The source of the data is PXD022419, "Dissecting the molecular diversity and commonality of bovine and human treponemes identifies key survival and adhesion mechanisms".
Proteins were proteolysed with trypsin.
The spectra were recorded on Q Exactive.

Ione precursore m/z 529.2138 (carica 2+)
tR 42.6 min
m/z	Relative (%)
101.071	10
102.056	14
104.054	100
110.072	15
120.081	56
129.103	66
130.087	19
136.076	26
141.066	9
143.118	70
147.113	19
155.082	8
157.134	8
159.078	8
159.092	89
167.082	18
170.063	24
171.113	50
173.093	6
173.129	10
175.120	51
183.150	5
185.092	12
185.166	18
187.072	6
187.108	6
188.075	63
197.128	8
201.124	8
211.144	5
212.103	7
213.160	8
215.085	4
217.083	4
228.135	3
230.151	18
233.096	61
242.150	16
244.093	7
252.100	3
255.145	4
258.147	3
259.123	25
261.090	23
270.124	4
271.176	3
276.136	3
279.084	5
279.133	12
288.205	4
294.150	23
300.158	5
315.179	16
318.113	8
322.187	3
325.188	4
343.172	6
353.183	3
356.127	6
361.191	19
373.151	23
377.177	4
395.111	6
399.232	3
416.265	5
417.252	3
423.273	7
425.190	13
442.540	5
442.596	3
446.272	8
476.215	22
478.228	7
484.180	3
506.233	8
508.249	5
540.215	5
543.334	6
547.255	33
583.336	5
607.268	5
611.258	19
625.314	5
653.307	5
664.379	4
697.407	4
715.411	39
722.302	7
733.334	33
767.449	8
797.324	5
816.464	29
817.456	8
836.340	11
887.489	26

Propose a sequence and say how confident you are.
MEWADMM(+15.99)K
Conf.: firm

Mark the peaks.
{"y1": 147.113, "y2": 294.150, "y3": 425.190, "y4": 540.215, "y5": 611.258, "y6": 797.324, "b2": 261.090, "y1-H2O": 129.103, "y1-NH3": 130.087, "y2-CH4SO": 230.151, "y2-H2O": 276.136, "y3-CH4SO": 361.191, "y4-CH4SO": 476.215, "y5-CH4SO": 547.255, "y6-CH4SO": 733.334, "a2": 233.096, "internal-ADM": 318.113, "internal-WAD": 373.151, "Imm-E": 102.056, "Imm-M": 104.054, "Imm-W": 159.092}